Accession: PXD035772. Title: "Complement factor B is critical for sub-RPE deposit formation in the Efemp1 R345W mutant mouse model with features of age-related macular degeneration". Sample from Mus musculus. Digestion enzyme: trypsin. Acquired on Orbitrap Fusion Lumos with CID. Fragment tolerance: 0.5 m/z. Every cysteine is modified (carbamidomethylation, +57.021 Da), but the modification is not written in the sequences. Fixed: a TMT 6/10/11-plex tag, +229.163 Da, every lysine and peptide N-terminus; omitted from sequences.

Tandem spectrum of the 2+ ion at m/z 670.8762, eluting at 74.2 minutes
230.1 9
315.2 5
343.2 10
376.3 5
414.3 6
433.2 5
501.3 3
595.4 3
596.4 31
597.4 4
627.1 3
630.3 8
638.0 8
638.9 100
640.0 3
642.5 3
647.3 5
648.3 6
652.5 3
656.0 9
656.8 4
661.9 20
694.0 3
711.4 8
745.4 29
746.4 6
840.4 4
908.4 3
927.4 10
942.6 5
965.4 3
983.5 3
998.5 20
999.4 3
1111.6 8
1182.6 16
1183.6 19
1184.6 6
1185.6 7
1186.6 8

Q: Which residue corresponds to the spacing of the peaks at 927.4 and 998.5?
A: Delta = 71.1; match: alanine (A) (residue mass 71.0).

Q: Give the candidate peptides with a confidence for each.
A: LASEDYGK
Estimated probability: 0.99
Alternatives: none in contention

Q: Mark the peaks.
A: a1+ = 315.2 | b1+ = 343.2 | y1+ = 376.3 | b2+ = 414.3 | y2+ = 433.2 | b3+ = 501.3 | y3+ = 596.4 | y3+ 13C = 597.4 | b4+ = 630.3 | precursor-H2O++ = 661.9 | y4+ = 711.4 | b5+ = 745.4 | b5+ 13C = 746.4 | y5+ = 840.4 | b6+ = 908.4 | y6+ = 927.4 | b7+ = 965.4 | y7+ = 998.5 | y7+ 13C = 999.4

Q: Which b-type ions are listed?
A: b1, b2, b3, b4, b5, b6 and b7.

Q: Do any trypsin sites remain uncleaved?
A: The peptide contains none.